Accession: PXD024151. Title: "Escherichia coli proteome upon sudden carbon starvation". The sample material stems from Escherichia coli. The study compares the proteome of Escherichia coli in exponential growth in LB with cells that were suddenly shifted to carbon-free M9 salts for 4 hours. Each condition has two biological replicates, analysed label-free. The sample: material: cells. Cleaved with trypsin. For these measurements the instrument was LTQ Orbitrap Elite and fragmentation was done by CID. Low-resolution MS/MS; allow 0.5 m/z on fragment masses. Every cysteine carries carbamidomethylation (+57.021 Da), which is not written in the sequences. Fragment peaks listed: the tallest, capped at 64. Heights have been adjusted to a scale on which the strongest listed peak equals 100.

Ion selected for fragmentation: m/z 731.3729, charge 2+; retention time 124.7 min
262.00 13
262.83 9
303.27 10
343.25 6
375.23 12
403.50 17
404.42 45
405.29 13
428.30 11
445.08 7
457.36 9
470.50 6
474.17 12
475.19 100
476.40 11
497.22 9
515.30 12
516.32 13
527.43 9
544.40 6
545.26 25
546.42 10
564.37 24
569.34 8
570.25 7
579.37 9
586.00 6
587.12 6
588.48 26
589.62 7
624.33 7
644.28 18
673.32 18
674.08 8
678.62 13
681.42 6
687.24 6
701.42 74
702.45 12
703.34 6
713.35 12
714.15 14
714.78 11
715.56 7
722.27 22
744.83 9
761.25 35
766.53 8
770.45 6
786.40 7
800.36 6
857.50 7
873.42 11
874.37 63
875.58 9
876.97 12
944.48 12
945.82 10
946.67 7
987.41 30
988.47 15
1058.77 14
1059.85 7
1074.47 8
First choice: [Gln->pyro-Glu]-QSDNSFVLLATQR
Estimated confidence: very high
Calculated monoisotopic mass: 1460.7260 Da | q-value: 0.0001 | From protein: CDP-diacylglycerol pyrophosphatase (cdh, Q8X7A5) | Location: 217-229 | Taxon: Escherichia coli | Neutral mass: 1460.731 Da | Order not fixed by the main ion series: Q1-N4, Q12-R13
What each peak is: 303.27: y2, 404.42: y3, 405.29: y3+i, 428.30: b4, 475.19: y4, 497.22: b5-H2O, 515.30: b5, 588.48: y5, 589.62: y5+i, 644.28: b6-H2O, 701.42: y6, 702.45: y6+i, 722.27: prec-H2O^2, 761.25: b7, 800.36: y7, 857.50: b8-NH3, 874.37: b8, 987.41: b9, 988.47: b9+i